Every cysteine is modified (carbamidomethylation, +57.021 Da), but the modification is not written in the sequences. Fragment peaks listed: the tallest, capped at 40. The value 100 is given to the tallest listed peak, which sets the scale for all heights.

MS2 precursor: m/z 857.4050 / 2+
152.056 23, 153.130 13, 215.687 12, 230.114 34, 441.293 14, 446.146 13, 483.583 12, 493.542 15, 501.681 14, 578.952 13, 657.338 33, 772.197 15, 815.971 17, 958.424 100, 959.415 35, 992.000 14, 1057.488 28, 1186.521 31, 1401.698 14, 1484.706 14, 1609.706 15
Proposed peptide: TQNALEVGEN[Deamidated]GGAPAER
Probability correct: 85%
Mods: deamidation on N10
Explained intensity: 50%
Bonds covered: 4 of 16
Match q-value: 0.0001
From protein: RNA helicase (ddx-27, Q95XM9)
Neutral mass: 1712.795 Da
Order not shown by the fragments: T1-Q2, N3-L5, E6-V7, G8-N10, G11-R17
Peak identities:
152.056 23 ?, 153.130 13 ?, 215.687 12 ?, 230.114 34 b2, 441.293 14 ?, 446.146 13 ?, 483.583 12 ?, 493.542 15 ?, 501.681 14 ?, 578.952 13 ?, 657.338 33 y7, 772.197 15 ?, 815.971 17 ?, 958.424 100 y10, 959.415 35 ?, 992.000 14 ?, 1057.488 28 b10, 1186.521 31 y12, 1401.698 14 ?, 1484.706 14 y15, 1609.706 15 ?

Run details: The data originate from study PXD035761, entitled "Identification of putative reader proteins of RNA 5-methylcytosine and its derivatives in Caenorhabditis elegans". Taxon: Caenorhabditis elegans. Sample details: material: whole worm lysate, RNA bait pulldown; time: gravid adult; medium: NGM plates with E. coli HB101. Proteins were proteolysed with trypsin. The mass spectrometer used for acquisition was Q Exactive. Multiply charged fragments may be listed at their singly charged m/z, since the data were charge-deconvoluted.